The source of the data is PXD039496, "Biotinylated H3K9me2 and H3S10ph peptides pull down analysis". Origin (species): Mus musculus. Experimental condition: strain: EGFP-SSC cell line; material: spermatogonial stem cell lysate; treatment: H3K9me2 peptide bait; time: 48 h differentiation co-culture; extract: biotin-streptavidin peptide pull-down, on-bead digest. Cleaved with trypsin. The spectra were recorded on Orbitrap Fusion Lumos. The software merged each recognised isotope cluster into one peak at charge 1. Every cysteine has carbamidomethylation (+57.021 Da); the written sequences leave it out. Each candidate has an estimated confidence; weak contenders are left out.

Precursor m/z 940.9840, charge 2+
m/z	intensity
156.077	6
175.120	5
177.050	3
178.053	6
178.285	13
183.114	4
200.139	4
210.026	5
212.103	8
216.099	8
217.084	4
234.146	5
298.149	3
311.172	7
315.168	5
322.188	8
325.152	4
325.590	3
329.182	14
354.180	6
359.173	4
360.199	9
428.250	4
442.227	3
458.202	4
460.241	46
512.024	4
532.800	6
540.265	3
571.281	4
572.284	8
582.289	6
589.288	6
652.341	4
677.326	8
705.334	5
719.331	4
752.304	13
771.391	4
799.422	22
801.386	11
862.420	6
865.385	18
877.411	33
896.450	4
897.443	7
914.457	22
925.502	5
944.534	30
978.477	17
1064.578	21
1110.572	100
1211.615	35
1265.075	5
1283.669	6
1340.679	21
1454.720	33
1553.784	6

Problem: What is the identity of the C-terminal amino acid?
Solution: Lysine, symbol K.

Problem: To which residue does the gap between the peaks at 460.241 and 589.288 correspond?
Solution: Observed 129.047, residue mass 129.043, matched to glutamate (E).

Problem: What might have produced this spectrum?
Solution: LSQVNGATPVS(fo)PIEPESK, probability 0.90

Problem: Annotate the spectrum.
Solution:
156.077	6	?
175.120	5	?
177.050	3	?
178.053	6	?
178.285	13	?
183.114	4	b2-H2O
200.139	4	?
210.026	5	?
212.103	8	?
216.099	8	int SQ
217.084	4	int ES
234.146	5	y2
298.149	3	?
311.172	7	b3-H2O
315.168	5	int SQV
322.188	8	?
325.152	4	?
325.590	3	?
329.182	14	b3
354.180	6	?
359.173	4	?
360.199	9	?
428.250	4	b4
442.227	3	y4-H2O
458.202	4	?
460.241	46	y4
512.024	4	?
532.800	6	?
540.265	3	?
571.281	4	y5-H2O
572.284	8	?
582.289	6	b6-NH3
589.288	6	y5
652.341	4	b7-H2O
677.326	8	?
705.334	5	?
719.331	4	?
752.304	13	?
771.391	4	b8
799.422	22	y7
801.386	11	?
862.420	6	?
865.385	18	?
877.411	33	?
896.450	4	y8-H2O
897.443	7	?
914.457	22	y8
925.502	5	?
944.534	30	?
978.477	17	?
1064.578	21	?
1110.572	100	y10
1211.615	35	y11
1265.075	5	?
1283.669	6	?
1340.679	21	?
1454.720	33	?
1553.784	6	?

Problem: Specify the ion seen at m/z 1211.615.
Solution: Identity of m/z 1211.615: y11 - the last 11 residues (TPVSPIEPESK), charge 1+.

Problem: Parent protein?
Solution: Myb-binding protein 1A (Mybbp1a, Q7TPV4), residues 1270 to 1287.

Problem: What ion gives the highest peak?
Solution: It is y10 at m/z 1110.572: the last 10 residues (PVSPIEPESK), charge 1+.